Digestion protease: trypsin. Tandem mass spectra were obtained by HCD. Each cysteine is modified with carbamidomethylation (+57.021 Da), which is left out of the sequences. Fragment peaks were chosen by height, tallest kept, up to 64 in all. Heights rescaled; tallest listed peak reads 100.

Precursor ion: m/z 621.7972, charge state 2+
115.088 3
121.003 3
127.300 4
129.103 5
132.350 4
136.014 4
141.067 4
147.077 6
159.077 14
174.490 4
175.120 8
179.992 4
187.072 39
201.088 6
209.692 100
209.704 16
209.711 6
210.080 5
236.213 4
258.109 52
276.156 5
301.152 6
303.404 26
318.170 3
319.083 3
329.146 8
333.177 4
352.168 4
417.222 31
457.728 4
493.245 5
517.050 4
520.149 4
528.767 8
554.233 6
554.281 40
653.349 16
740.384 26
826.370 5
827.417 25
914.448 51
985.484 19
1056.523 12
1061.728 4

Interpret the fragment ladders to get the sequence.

Neutral precursor mass: 1241.580 Da, from m/z 621.7972 at charge 2+.

y ladder, read from the C-terminal end, beginning with water plus a proton (19.018):
y1 175.120: +156.102 = R
y 417.222: +242.102 = tentatively N + Q, order unknown
y 554.281: +137.059 = H
y 653.349: +99.068 = V
y 740.384: +87.035 = S
y 827.417: +87.033 = S
y 914.448: +87.031 = S
y 985.484: +71.036 = A
y 1056.523: +71.039 = A
Delta mass, final y ion to intact peptide (MH+): 186.06 = tentatively W, or A + D, or E + G, order unknown

The b series is read from the N-terminus and starts from a proton (1.007):
b 187.072: +186.065 = tentatively W, or A + D, or E + G, order unknown
b 258.109: +71.037 = A
b 329.146: +71.037 = A
b 826.370: +497.224 = a gap of unknown composition

Result: [186.065 Da]AASSSVH[242.102 Da]R, incomplete where a mass is shown.

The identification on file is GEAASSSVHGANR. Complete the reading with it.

186.065 Da is GE, whose residues add up to 186.064.
242.102 Da is GAN, whose residues add up to 242.102.
The whole peptide comes to 1241.575 Da, against 1241.580 measured.

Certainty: 0.99
Fragment ions: [(159.08, "a2"), (175.12, "y1"), (187.07, "b2"), (201.09, "int(EA)"), (258.11, "b3"), (301.15, "a4"), (329.15, "b4"), (417.22, "y4"), (457.73, "y9²⁺"), (493.25, "y10²⁺"), (528.77, "y11²⁺"), (554.28, "y5"), (653.35, "y6"), (740.38, "y7"), (826.37, "b9"), (827.42, "y8"), (914.45, "y9"), (985.48, "y10"), (1056.52, "y11")]